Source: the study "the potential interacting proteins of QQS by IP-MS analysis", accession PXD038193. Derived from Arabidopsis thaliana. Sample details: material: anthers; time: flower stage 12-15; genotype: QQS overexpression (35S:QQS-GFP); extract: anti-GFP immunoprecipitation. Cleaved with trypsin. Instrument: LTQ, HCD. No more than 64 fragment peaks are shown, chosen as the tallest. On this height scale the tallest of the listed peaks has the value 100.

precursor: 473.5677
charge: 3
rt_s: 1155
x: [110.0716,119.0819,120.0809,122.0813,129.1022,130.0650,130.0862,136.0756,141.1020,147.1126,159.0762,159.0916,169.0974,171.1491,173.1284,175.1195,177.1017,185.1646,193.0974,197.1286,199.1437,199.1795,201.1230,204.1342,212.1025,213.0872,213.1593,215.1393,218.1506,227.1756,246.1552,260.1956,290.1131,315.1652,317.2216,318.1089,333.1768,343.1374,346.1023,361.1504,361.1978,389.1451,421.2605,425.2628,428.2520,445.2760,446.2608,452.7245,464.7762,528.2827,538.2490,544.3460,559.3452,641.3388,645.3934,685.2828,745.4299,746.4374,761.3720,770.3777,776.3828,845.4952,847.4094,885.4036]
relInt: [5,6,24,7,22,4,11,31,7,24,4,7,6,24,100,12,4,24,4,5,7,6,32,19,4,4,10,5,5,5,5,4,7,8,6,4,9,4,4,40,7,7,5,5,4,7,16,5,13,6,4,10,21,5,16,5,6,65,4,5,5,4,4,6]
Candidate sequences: {"VITGYDETDLHR": "80%"}
Neutral mass: 1417.681 Da
Fragment matches:
110.0716 immonium H
136.0756 immonium Y
175.1195 y1
185.1646 a2
213.1593 b2
425.2628 y3
641.3388 y5
770.3777 y6
885.4036 y7